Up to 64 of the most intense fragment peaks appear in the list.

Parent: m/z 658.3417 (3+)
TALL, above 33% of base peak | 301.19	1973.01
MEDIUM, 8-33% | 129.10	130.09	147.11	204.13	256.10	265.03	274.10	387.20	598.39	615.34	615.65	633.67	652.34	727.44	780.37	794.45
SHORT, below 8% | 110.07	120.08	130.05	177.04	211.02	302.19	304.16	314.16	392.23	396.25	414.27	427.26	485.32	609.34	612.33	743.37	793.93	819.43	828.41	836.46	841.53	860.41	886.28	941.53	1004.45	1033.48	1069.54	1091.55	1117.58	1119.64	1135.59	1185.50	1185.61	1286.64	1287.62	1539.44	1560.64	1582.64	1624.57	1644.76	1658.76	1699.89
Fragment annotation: 147.11: y1 +K; 204.13: y2 +G; 301.19: y3 +P; 414.27: y4 +L; 598.39: y6 +LA; 727.44: y7 +E; 793.93: y12++; 1699.89: y13 +L; 274.10: b3 +DGT; 612.33: b6 +LKP; 780.37: b12++; 129.10: y1-H2O; 130.09: y1-NH3; 256.10: b3-H2O; 828.41: b13-NH3++; 652.34: parent-H2O+++; 1973.01: parent; 427.26: int. IELA
ID: DGTLKPIC(gsh)IELALPGK [high, 85%]; or something unlisted [very low, 15%]
Monoisotopic mass: 1972.0009 Da
Bonds covered: 9 of 15
Measured neutral mass: 1972.003 Da

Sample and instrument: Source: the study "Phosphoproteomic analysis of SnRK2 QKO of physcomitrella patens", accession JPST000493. Conditions of this sample: organism: Physcomitrella patens. Proteins were cut into peptides with trypsin. Acquired on TripleTOF 5600.